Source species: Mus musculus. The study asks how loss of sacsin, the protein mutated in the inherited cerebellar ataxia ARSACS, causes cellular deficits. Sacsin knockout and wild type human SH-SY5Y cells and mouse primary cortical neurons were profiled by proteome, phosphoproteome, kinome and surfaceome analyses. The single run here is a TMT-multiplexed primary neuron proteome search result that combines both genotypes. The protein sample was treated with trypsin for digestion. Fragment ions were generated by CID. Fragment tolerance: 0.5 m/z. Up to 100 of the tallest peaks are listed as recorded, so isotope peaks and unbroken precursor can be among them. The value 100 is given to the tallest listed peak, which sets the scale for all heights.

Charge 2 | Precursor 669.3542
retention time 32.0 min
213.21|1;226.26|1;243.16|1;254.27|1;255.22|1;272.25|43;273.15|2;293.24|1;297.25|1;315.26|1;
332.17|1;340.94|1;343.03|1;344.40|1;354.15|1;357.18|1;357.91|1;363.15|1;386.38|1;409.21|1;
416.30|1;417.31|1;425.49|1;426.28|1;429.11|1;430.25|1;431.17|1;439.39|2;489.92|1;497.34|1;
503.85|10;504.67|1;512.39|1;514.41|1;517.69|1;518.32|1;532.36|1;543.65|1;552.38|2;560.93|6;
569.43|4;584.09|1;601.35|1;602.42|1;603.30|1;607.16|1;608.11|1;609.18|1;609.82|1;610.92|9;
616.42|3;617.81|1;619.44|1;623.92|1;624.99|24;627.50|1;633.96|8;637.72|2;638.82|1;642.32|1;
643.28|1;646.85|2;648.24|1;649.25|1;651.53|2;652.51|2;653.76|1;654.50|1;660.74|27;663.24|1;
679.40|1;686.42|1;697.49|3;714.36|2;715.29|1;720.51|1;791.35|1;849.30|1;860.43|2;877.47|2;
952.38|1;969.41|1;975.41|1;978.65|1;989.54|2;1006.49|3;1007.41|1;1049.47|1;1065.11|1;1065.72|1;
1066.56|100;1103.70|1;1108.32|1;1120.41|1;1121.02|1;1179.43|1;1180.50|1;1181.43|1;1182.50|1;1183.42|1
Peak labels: 714.36: b_4, 877.47: b_5, 1006.49: b_6, 503.85: b_6++, 560.93: b_7++, 624.99: b_8++, 697.49: b_4-NH3, 860.43: b_5-NH3, 715.29: b_4 M+1, 1007.41: b_6 M+1
Hits:
1. (tmt)-RQSLYENQA - confident
Modified residues: a TMT 6/10/11-plex tag on the N-terminus | Cleavages seen: 5 of 8 | Measured neutral mass: 1336.694 Da | Order taken from the database: R1-L4